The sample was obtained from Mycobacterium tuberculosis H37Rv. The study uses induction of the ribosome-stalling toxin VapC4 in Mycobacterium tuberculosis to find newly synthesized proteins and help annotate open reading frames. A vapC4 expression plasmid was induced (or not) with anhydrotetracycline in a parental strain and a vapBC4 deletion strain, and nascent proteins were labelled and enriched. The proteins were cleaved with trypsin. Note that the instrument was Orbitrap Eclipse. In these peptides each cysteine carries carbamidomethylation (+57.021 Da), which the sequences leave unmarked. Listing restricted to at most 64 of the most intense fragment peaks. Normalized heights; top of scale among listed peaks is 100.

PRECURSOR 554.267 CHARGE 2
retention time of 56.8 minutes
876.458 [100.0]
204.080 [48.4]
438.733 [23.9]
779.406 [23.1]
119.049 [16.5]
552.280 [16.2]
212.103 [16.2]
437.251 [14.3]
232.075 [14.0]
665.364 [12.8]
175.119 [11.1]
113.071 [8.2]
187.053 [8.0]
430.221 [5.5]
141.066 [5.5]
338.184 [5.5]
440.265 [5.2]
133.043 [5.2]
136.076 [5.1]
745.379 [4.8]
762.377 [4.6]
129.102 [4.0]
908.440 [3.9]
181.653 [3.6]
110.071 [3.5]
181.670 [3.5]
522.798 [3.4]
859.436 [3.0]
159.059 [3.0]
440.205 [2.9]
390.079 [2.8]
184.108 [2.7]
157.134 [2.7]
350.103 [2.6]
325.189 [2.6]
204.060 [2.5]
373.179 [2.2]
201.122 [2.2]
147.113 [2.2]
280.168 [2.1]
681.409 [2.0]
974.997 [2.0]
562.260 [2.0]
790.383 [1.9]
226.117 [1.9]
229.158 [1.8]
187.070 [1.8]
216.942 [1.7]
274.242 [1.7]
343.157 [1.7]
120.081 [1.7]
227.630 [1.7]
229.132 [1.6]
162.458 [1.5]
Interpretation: CAPNIDVYR [near certain]
Formula: C47H74N14O15S | Matched intensity: 72% | Backbone bonds with an ion: 7 of 8 | From protein: Mycothione reductase (mtr, P9WHH3) | Taxon: Mycobacterium tuberculosis
Peak annotations:
mz,ion
175.12,y1 +R
338.18,y2 +Y
437.25,y3 +V
552.28,y4 +D
665.36,y5 +I
779.41,y6 +N
876.46,y7 +P
438.73,y7²⁺
232.08,b2 +CA
762.38,y6-NH3
859.44,y7-NH3
430.22,y7-NH3²⁺
133.04,a1
204.08,a2
184.11,internal-PN-CO
212.10,internal-PN
325.19,internal-PNI
136.08,imm Y